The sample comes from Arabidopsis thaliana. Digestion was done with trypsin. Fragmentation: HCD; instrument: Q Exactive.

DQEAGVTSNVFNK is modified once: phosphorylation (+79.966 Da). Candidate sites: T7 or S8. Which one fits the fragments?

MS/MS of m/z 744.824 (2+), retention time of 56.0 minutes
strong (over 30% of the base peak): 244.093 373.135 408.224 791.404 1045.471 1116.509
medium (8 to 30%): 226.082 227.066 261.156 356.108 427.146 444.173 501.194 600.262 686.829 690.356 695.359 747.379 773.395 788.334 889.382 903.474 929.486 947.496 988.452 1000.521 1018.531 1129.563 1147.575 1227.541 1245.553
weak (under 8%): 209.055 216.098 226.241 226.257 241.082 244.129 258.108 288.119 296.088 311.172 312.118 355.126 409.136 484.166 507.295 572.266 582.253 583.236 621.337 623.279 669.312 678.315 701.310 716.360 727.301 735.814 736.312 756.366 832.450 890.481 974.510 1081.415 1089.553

The site is S8, that is, DQEAGVTS(ph)NVFNK. ion(s): b7 at 701.310 and y6 at 788.334 | fits: S8 | does not fit: T7.

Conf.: 0.99
Fragment ions:
216.10 a2
226.08 b2-H2O
227.07 b2-NH3
244.09 b2
244.13 y2-NH3
258.11 QE internal
261.16 y2
355.13 b3-H2O
356.11 b3-NH3
373.14 b3
408.22 y3
427.15 b4-NH3
444.17 b4
484.17 b5-NH3
501.19 b5
507.30 y4
572.27 a6
582.25 b6-H2O
583.24 b6-NH3
600.26 b6
621.34 y5
623.28 y11++
690.36 y6-H3PO4
701.31 b7
735.81 precursor-H2O++
736.31 precursor-NH3++
788.33 y6
791.40 y7-H3PO4
889.38 y7
890.48 y8-H3PO4
947.50 y9-H3PO4
988.45 y8
1018.53 y10-H3PO4
1045.47 y9
1081.42 b10
1116.51 y10
1147.58 y11-H3PO4
1227.54 y11-H2O
1245.55 y11